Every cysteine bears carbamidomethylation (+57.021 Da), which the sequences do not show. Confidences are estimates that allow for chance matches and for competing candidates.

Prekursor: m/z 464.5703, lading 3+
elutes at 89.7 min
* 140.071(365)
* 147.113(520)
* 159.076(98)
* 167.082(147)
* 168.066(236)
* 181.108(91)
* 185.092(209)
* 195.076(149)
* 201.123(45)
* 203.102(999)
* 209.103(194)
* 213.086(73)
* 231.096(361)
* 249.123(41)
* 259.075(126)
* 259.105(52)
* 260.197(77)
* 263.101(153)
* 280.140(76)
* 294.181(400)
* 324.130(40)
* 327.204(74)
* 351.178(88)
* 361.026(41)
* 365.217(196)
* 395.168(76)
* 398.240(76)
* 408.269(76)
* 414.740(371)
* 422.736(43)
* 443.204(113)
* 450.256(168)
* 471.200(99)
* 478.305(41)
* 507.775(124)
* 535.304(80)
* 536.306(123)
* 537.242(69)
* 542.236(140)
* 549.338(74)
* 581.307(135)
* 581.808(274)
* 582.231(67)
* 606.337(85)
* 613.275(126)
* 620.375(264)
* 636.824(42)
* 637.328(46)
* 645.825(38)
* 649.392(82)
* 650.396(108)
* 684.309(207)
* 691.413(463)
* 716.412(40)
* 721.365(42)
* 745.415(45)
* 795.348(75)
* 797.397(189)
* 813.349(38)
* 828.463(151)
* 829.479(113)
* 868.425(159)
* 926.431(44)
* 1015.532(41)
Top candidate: TEFDAHAAALAFK
Estimated confidence: 99%
Precursor error: +0.7 ppm; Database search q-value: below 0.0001; From protein: Elongation factor G 1 (fusA1, Q6MJ13); Protein positions: 309-321; Taxon: Bdellovibrio bacteriovorus; Neutral mass: 1390.689 Da
What each peak is:
mz,ion
147.11,y1
181.11,AH-CO internal
203.10,a2
209.10,AH internal
213.09,b2-H2O
231.10,b2
263.10,FD internal
280.14,AHA internal
294.18,y2
324.13,DAH internal
327.20,AAAL internal
351.18,AHAA internal
365.22,y3
395.17,DAHA internal
414.74,y8(2+)
450.26,y9(2+)
471.20,FDAH internal
478.31,y4
507.78,y10(2+)
549.34,y5
581.31,y11(2+)
620.38,y6
636.82,y12-H2O(2+)
637.33,y12-H2O(2+) iso1
645.83,y12(2+)
691.41,y7
828.46,y8

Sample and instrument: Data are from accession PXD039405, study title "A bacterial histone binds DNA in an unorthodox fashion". Recorded for this sample: organism: Bdellovibrio bacteriovorus; material: cells; extract: whole cell extract; method: Q Exactive, HCD, 120 min gradient. The peptides come from proteins digested with trypsin. Fragmentation by HCD.